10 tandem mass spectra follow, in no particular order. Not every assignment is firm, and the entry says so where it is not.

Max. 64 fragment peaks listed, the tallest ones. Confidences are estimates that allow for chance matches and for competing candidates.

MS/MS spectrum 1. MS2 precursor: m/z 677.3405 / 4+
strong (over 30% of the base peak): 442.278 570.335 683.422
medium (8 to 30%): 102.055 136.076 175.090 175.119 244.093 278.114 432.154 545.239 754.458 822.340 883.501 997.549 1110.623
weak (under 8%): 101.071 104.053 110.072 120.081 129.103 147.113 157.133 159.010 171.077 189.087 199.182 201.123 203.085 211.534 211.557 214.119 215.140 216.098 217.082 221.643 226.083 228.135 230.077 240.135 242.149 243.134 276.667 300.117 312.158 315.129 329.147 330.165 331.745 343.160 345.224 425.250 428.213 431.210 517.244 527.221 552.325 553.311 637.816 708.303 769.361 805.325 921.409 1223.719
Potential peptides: {"MANDIYNVGSTTSELINEALQPGLR": 0.99}
Calculated mass: 2705.3330 Da; Explained intensity: 89%; Backbone bonds with an ion: 16 of 24; Observed mass: 2705.333 Da
Peak labels:
442.278 y4
683.422 y6
570.335 y5
754.458 y7
997.549 y9
136.076 immonium Y
432.154 b4
545.239 b5
244.093 int NE
175.119 y1
1110.623 y10
102.055 immonium E
883.501 y8
822.340 b7
175.090 a2
278.114 int YN
203.085 b2
101.071 immonium Q
517.244 a5
104.053 immonium M
217.082 int SE
226.083 int NE-H2O
425.250 y4-NH3
553.311 y5-NH3
431.210 int TSEL
805.325 b7-NH3
315.129 int NEA
330.165 int SEL
1223.719 y11
345.224 y3
708.303 b6
242.149 int LQ
243.134 int EL
189.087 int ST
171.077 int ST-H2O
312.158 int SEL-H2O
230.077 int ND
215.140 int EL-CO
221.643 y4^2+
921.409 b8
228.135 int IN
216.098 int NE-CO
428.213 int INEA
214.119 int NV
343.160 int NDI

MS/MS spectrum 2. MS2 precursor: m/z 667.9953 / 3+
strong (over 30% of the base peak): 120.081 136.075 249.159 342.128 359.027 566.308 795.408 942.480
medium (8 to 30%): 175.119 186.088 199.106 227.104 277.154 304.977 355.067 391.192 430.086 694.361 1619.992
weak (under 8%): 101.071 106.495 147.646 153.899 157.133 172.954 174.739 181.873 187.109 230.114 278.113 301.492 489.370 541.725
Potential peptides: {"IYNAGTPEDVFTQPFFR": 0.90}
Calculated mass: 2000.9632 Da; Explained intensity: 70%; Backbone bonds with an ion: 7 of 16; Observed mass: 2000.964 Da
Peak labels:
566.308 y4
120.081 immonium F
795.408 y6
942.480 y7
136.075 immonium Y
342.128 int PED
249.159 a2
175.119 y1
227.104 int PE
186.088 int NA
277.154 b2
694.361 y5
199.106 int TP
391.192 b3
230.114 int TQ
278.113 int YN
101.071 immonium Q

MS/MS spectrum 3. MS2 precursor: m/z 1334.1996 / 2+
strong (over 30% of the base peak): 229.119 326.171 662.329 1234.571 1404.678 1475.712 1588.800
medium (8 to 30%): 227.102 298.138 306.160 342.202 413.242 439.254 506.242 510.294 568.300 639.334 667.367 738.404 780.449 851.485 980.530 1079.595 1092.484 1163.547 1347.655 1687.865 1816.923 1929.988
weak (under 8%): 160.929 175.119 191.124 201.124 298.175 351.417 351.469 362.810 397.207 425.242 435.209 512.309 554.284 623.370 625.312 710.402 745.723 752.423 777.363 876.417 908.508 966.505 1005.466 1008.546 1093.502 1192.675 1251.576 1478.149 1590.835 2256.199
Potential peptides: {"VEIAPEVIEVIAGIAASEVDGVAEMR": 0.99}
Calculated mass: 2666.3837 Da; Explained intensity: 90%; Backbone bonds with an ion: 23 of 25; Observed mass: 2666.385 Da
Peak labels:
1404.678 y14
1234.571 y12
1475.712 y15
662.329 y6
1588.800 y16
326.171 int PEV
229.119 b2
342.202 b3
738.404 b7
667.367 int PEVIEV
439.254 int PEVI
306.160 y2
568.300 int PEVIE
1163.547 y11
227.102 int PE
1929.988 y19
506.242 y4
851.485 b8
1092.484 y10
1079.595 b10
639.334 b6
1816.923 y18
1687.865 y17
510.294 b5
1347.655 y13
413.242 b4
980.530 b9
298.138 int APE
201.124 a2
397.207 int APEV
175.119 y1
1192.675 b11
777.363 y7
435.209 y3
876.417 y8
1005.466 y9

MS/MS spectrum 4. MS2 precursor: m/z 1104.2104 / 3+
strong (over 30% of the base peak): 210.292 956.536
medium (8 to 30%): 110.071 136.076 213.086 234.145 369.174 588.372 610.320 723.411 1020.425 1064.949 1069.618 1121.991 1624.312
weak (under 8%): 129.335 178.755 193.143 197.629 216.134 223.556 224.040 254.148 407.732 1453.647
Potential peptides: {"IDEYNHWLMNHPDYQTAIIPVGDGLAISK": 0.60, "another sequence or form": 0.40}
Observed mass: 3309.609 Da
Peak labels:
956.536 y10
1069.618 y11
234.145 y2
110.071 immonium H
1064.949 b17^2+
588.372 y6
136.076 immonium Y
213.086 int PD
369.174 int PVGD
1020.425 b16-H2O^2+
1453.647 b11
216.134 y2-H2O
254.148 int PVG

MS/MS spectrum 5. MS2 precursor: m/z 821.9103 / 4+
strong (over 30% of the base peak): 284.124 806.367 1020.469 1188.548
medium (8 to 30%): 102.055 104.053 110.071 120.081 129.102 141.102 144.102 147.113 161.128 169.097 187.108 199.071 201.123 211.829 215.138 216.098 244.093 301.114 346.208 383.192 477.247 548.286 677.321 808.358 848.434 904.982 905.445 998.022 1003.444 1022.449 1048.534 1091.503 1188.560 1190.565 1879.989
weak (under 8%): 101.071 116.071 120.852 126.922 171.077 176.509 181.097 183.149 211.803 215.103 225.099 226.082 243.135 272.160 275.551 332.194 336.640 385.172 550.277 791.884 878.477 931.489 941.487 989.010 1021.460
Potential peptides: {"NEGFKELLNTLADHLLANTPADVEEAM[Oxidation]GQK": 0.90}
Calculated mass: 3283.6031 Da; Explained intensity: 40%; Backbone bonds with an ion: 10 of 29; Observed mass: 3283.612 Da
Peak labels:
284.124 int PAD
216.098 a2
129.102 y1-H2O
110.071 immonium H
244.093 b2
120.081 immonium F
301.114 b3
1879.989 b17
904.982 b16^2+
808.358 y7
383.192 int PADV
848.434 b15^2+
102.055 immonium E
147.113 y1
1022.449 y9
104.053 immonium M
385.172 int TPAD
226.082 b2-H2O
989.010 b18-NH3^2+
931.489 b8
101.071 immonium Q
332.194 y3

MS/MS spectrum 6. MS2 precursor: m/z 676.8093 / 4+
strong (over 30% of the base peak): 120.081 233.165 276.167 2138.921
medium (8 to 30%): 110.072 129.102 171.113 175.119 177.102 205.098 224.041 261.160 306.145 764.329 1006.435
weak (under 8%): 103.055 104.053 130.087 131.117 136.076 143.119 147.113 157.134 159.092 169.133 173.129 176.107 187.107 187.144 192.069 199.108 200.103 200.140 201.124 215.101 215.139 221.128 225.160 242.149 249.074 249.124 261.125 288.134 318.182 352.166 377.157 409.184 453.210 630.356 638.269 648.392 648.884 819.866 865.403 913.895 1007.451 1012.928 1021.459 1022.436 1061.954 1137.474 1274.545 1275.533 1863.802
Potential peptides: {"IFGFTPTNGMHNIHMNQGNAMDTR": 0.99}
Calculated mass: 2703.2104 Da; Explained intensity: 77%; Backbone bonds with an ion: 11 of 23; Observed mass: 2703.208 Da
Peak labels:
120.081 immonium F
276.167 y2
233.165 a2
2138.921 y19
205.098 int FG
177.102 int FG-CO
261.160 b2
110.072 immonium H
764.329 y7
171.113 int TP-CO
175.119 y1
306.145 int GFT
1006.435 y9
318.182 b3
249.124 int FT
1274.545 y11
221.128 int FT-CO
199.108 int TP
1137.474 y10
913.895 y16^2+
819.866 y14^2+
288.134 y5-H2O^2+
453.210 int FGFT
638.269 int PTNGMH
1012.928 y18-NH3^2+
352.166 int FGF
104.053 immonium M

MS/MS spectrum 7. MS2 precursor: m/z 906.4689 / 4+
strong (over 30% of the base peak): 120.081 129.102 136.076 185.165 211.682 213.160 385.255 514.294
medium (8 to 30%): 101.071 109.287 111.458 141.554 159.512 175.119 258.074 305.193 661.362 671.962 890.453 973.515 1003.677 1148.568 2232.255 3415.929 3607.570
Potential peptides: {"VLFEKPTIQELALYLEENESKEEQTFEPIR": 0.60, "another sequence or form": 0.40}
Observed mass: 3621.846 Da
Peak labels:
185.165 a2
213.160 b2
136.076 immonium Y
385.255 y3
120.081 immonium F
514.294 y4
175.119 y1
1148.568 y9
661.362 y5
101.071 immonium Q

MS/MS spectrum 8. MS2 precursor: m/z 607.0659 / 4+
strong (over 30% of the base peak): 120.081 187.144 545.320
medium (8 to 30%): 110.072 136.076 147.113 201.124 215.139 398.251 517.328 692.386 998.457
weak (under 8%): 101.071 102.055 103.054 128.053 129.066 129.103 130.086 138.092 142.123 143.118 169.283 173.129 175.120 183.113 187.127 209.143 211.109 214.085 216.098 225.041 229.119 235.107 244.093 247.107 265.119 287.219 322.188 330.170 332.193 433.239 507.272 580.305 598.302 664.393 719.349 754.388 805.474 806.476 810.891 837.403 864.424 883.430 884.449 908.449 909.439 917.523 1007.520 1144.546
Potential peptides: {"RIQFFLSQNFHVAEQFTGQK": 0.99}
Calculated mass: 2424.2339 Da; Explained intensity: 58%; Backbone bonds with an ion: 13 of 19; Observed mass: 2424.234 Da
Peak labels:
120.081 immonium F
545.320 b4
692.386 b5
398.251 b3
201.124 int LS
110.072 immonium H
147.113 y1
517.328 a4
664.393 a5
129.103 y1-H2O
908.449 y8
101.071 immonium Q
810.891 y14^2+
138.092 y2^2+
183.113 int LS-H2O
216.098 int SQ
102.055 immonium E
433.239 y4
1007.520 y9
332.193 y3
130.086 y1-NH3
580.305 y5
805.474 b6
837.403 y7
719.349 y18^3+
173.129 int LS-CO

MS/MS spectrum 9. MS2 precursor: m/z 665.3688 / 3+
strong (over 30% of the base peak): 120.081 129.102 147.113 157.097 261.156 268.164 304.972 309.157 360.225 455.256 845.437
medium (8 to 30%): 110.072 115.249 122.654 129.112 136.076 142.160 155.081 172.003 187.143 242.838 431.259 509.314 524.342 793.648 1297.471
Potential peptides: {"GVANLVLGPGATVGDELAVNK": 0.90}
Calculated mass: 1993.0844 Da; Explained intensity: 58%; Backbone bonds with an ion: 7 of 20; Observed mass: 1993.085 Da
Peak labels:
129.102 a2
845.437 y8
261.156 y2
455.256 b5
360.225 y3
157.097 b2
147.113 y1
268.164 int LGP
155.081 int GP
431.259 y4

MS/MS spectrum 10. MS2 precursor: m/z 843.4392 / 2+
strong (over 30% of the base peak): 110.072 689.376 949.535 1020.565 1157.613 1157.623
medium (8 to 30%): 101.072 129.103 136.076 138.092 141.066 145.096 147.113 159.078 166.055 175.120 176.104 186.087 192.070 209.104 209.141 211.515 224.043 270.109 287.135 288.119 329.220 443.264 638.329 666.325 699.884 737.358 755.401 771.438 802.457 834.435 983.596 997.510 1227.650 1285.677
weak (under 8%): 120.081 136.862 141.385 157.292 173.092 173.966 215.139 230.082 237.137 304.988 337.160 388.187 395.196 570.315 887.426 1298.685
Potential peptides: {"GTELGAHAFIPFQAAR": 0.99}
Calculated mass: 1684.8685 Da; Explained intensity: 60%; Backbone bonds with an ion: 9 of 15; Observed mass: 1684.864 Da
Peak labels:
689.376 y6
1020.565 y9
949.535 y8
110.072 immonium H
1157.623 y10
1285.677 y12
175.120 y1
270.109 b3-H2O
666.325 b7
209.104 int AH
802.457 y7
101.072 immonium Q
997.510 b10
141.066 b2-H2O
699.884 y13^2+
638.329 a7
834.435 precursor-H2O^2+
737.358 b8
159.078 b2
288.119 b3
755.401 y14-H2O^2+
337.160 int GAHA
120.081 immonium F

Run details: Species sampled: Bacillus subtilis subsp. subtilis str. 168. Peptides were generated by digestion with trypsin. The instrument was Q Exactive.